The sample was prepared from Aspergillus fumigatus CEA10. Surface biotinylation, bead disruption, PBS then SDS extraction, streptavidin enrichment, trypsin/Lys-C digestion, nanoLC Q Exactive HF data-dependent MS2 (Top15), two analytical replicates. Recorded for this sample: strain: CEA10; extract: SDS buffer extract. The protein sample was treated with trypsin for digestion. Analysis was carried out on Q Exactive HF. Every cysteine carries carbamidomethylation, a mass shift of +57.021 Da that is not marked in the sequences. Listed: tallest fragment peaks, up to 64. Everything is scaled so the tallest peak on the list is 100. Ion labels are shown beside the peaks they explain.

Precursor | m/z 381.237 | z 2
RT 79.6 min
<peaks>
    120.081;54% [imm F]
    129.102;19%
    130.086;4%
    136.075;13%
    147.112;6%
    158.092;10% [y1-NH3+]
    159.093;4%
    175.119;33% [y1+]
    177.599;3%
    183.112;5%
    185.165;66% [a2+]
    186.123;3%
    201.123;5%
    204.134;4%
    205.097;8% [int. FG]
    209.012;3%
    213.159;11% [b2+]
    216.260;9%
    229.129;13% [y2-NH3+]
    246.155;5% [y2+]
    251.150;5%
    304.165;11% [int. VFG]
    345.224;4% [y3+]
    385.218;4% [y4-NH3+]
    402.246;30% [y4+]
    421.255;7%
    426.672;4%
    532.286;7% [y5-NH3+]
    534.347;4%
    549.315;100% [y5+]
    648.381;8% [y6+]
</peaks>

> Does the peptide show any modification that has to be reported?
No, none.

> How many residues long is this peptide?
7 residues long.

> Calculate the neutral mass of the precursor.
Take the m/z, subtract 1.00728, multiply what remains by 2, and you get 760.459 Da.

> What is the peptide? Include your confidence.
LVFGVAR
Certainty: 99%